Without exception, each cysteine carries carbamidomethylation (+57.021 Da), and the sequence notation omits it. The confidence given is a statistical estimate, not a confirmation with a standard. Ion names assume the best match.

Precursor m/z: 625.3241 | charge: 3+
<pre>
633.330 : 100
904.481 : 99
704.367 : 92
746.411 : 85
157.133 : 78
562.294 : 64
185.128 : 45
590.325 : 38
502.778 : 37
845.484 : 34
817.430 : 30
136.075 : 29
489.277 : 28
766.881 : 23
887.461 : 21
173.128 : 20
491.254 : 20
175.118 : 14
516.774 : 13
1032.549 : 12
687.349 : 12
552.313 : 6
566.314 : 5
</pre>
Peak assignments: a2 = 157.133, y1 = 175.118, b2 = 185.128, y4 = 489.277, y5 = 590.325, y6 = 704.367, y8-NH3 = 887.461, y8 = 904.481
Possible sequences:
* ALEDLTGNGVSLNTSLNR, fairly confident
Mods: none
Chemical formula: C77H132N24O30
Precursor mass error: -1.9 ppm
Intensity explained: 46%
Cleavages seen: 6 of 17
Source protein: Carbamoyltransferase (PP_4944, Q88D83)
Position in protein: 525-542
Species: Pseudomonas putida
Neutral mass: 1872.950 Da
Residues the ladder does not order: A1-L2, E3-V10, S11-L12, S15-N17

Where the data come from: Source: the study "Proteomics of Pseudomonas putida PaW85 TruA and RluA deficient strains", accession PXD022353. Sample source (organism): Pseudomonas putida KT2440. Sample details: strain: PaW85 (KT2440 isogenic); material: whole cells; genotype: wild type; medium: M9 glucose + casamino acids; time: mid-log phase. Digestion was done with trypsin. Spectra were acquired on LTQ Orbitrap XL.